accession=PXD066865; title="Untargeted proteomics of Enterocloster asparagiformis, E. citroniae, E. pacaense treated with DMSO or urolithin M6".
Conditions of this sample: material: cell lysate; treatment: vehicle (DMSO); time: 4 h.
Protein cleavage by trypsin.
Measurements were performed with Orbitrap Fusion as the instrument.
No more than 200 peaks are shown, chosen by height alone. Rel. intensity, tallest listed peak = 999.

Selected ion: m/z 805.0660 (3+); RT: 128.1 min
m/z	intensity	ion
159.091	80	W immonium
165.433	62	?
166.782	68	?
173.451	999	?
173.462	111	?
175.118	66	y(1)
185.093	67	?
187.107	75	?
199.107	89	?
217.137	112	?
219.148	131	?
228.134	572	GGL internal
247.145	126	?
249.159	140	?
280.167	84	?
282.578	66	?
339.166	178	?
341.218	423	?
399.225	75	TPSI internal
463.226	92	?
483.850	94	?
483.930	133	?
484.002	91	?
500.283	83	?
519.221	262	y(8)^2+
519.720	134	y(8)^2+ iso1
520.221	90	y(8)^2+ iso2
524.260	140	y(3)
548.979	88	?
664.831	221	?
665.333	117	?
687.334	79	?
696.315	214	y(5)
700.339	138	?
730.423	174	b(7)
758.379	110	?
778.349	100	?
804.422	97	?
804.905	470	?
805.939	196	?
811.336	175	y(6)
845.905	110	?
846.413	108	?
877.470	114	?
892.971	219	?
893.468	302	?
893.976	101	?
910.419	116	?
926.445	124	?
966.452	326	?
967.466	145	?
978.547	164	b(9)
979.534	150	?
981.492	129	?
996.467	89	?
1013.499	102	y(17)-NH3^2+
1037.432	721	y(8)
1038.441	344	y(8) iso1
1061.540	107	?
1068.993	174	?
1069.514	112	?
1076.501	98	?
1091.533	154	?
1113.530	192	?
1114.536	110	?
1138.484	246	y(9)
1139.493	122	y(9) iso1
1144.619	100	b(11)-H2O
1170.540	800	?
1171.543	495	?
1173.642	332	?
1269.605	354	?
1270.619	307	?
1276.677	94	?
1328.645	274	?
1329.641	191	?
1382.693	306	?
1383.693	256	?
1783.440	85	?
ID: KQGGLFVFTPSITPEN(+0.98)GDWYR
Probability: 90%
Modified residues: deamidation on N16 | Molecular formula: C112H161N27O33 | Mass error: +0.5 ppm | Intensity explained: 25% | Precursor neutral mass: 2412.176 Da | Residues the ladder does not order: K1-V7, F8-T9, P10-I12, P14-E15, G17-D18, W19-Y20